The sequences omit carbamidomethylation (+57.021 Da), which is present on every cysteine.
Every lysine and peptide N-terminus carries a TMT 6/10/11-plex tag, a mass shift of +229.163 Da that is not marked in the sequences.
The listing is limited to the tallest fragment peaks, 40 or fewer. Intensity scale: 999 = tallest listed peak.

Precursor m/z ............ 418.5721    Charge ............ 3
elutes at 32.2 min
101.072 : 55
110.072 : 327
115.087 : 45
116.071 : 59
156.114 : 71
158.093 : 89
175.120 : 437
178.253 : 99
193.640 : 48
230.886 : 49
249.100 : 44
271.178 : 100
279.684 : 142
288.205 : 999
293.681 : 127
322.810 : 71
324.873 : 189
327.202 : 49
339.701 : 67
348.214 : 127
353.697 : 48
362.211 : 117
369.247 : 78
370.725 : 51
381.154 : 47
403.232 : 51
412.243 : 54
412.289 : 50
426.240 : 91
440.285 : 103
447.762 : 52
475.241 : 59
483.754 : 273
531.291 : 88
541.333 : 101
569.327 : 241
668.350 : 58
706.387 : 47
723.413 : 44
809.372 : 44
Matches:
  RAEHQDIR	99%
Mods: only the fixed ones; Elemental formula: C49[13C]4H89N18[15N]O16; Calculated monoisotopic mass: 1252.6839 Da; Precursor mass error: +8.4 ppm; Share of listed intensity explained: 71%; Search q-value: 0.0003; From protein: Homoserine O-acetyltransferase (metAA, B8FWT4); Position in protein: 27-34
Fragment annotation:
mz,ion
175.120,y1
288.205,y2
403.232,y3
531.291,y4
668.350,y5
193.640,b1++
293.681,b3++
723.413,b4
362.211,b4++
426.240,b5++
483.754,b6++
158.093,y1-NH3
271.178,y2-NH3
440.285,b2-NH3
569.327,b3-NH3
706.387,b4-NH3
353.697,b4-NH3++
475.241,b6-NH3++
381.154,internal HQD
101.072,imm Q
110.072,imm H

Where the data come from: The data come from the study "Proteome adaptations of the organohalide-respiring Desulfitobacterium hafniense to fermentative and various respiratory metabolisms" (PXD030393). The sample derives from Desulfitobacterium hafniense DCB-2. Conditions of this sample: strain: DCB-2; material: cells; extract: OFF-Gel peptide fraction; fraction: 09. The proteins had been digested by trypsin. MS instrument: Orbitrap Fusion Lumos | fragmentation: HCD.